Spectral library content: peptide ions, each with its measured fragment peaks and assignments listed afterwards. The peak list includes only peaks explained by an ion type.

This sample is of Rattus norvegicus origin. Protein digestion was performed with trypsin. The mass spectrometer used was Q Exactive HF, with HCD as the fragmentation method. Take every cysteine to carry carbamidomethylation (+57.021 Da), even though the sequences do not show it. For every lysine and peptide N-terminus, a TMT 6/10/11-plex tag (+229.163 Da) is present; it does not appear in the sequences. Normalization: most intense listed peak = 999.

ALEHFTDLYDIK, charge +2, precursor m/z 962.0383
1623.852 <45> [y11+i]
1622.850 <37> [y11]
1547.811 <82> [b11]
1509.786 <77> [y10]
1434.712 <374> [b10]
1380.738 <226> [y9]
1319.694 <66> [b9]
1243.681 <183> [y8]
1156.622 <111> [b8]
1096.610 <253> [y7]
1043.535 <331> [b7]
1025.521 <18> [b7-H2O]
995.559 <109> [y6]
953.034 <166> [p-H2O^2]
928.505 <68> [b6]
880.537 <319> [y5]
827.462 <211> [b5]
811.938 <24> [y11^2]
767.450 <163> [y4]
717.865 <52> [b10^2]
691.381 <36> [y9^2+i]
690.874 <35> [y9^2]
680.395 <350> [b4]
604.389 <184> [y3]
543.335 <611> [b3]
522.276 <20> [b7^2]
515.341 <67> [a3]
489.360 <999> [y2]
414.292 <248> [b2]
386.298 <41> [a2]
376.276 <451> [y1]
301.208 <268> [b1]
285.134 <15> [internal-HF]
273.212 <52> [a1]
267.109 <21> [internal-EH]
230.171 <454> [cleaved tag]
136.076 <22> [immonium Y]
120.081 <32> [immonium F]
110.071 <59> [immonium H]
ID confidence: 99%

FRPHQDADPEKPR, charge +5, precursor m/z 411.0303
598.806 <142> [b8^2]
541.293 <146> [b7^2]
505.771 <414> [b6^2]
497.257 <86> [b6-NH3^2]
485.780 <64> [y6^2]
428.267 <737> [y5^2]
384.226 <195> [b4^2]
379.738 <118> [y4^2]
337.519 <373> [b6^3]
315.218 <115> [y3^2]
299.176 <106> [b5^3]
285.847 <118> [y5^3]
230.171 <365> [cleaved tag]
175.119 <999> [y1]
158.093 <106> [y1-NH3]
112.087 <141> [immonium R-NH3]
110.072 <255> [immonium H]
101.071 <76> [immonium Q]
ID confidence: 99%

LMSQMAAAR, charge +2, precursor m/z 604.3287
962.504 <189> [b7]
891.457 <140> [b6]
865.402 <235> [y8]
820.425 <131> [b5]
734.357 <132> [y7]
689.387 <237> [b4]
595.319 <98> [p-H2O^2]
561.324 <62> [b3]
474.295 <112> [b2]
343.254 <273> [b1]
315.259 <160> [a1]
300.167 <77> [y3-NH3]
230.171 <999> [cleaved tag]
229.129 <133> [y2-NH3]
175.119 <599> [y1]
158.092 <143> [y1-NH3]
112.087 <107> [immonium R-NH3]
104.053 <166> [immonium M]
101.071 <73> [immonium Q]
ID confidence: 99%

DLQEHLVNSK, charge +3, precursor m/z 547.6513
852.444 <82> [b5]
789.510 <150> [y5]
715.384 <472> [b4]
676.422 <431> [y4]
586.337 <102> [b3]
577.354 <490> [y3]
560.329 <36> [y3-NH3]
532.801 <57> [b7^2]
483.266 <184> [b6^2]
463.311 <147> [y2]
458.283 <34> [b2]
426.725 <737> [b5^2]
376.276 <414> [y1]
358.267 <35> [y1-H2O]
345.197 <67> [b1]
230.171 <429> [cleaved tag]
110.072 <999> [immonium H]
102.055 <39> [immonium E]
101.072 <98> [immonium Q]
ID confidence: 99%